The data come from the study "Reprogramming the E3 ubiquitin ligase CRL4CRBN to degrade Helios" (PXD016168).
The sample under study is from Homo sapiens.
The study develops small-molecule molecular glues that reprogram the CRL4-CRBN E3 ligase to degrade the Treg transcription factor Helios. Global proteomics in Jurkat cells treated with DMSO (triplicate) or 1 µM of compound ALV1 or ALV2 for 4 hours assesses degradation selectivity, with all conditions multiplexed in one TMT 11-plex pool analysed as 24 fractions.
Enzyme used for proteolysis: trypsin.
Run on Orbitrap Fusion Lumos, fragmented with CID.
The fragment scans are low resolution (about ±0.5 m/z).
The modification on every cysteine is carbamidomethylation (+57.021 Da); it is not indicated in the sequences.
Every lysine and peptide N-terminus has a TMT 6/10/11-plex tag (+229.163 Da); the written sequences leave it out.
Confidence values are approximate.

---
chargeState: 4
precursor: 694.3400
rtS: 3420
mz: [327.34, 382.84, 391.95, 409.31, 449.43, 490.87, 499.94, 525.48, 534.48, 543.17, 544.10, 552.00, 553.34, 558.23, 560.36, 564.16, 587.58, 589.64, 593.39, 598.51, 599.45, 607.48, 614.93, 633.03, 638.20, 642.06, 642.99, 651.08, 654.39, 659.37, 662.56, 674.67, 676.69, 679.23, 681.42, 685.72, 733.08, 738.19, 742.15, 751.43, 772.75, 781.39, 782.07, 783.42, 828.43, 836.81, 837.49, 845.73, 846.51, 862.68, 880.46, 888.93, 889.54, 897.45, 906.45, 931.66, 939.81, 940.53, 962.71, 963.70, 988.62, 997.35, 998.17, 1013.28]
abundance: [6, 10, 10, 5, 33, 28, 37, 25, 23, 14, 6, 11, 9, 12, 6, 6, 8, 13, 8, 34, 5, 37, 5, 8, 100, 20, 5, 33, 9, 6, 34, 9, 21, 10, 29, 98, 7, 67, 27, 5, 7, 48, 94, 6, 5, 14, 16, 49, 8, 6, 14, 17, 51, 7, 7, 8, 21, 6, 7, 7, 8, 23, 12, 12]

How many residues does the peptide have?
Number of residues: 23.

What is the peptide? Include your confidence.
HGETQDTSQSSLPGTLHCYTGIR
Estimated confidence: confident

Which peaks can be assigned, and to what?
906.45: y7; 638.20: y11 2+; 738.19: y13 2+ +SL; 781.39: y14 2+ +S; 845.73: y15 2+ +Q; 888.93: y16 2+ +S; 939.81: y17 2+ +T; 997.35: y18 2+ +D; 553.34: b3 +HGE; 654.39: b4 +T; 391.95: b5 2+ +Q; 897.45: b6 +D; 449.43: b6 2+; 499.94: b7 2+ +T; 543.17: b8 2+ +S; 607.48: b9 2+ +Q; 651.08: b10 2+ +S

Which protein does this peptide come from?
Little elongation complex subunit 1 (ICE1, Q9Y2F5), residues 1079 to 1101.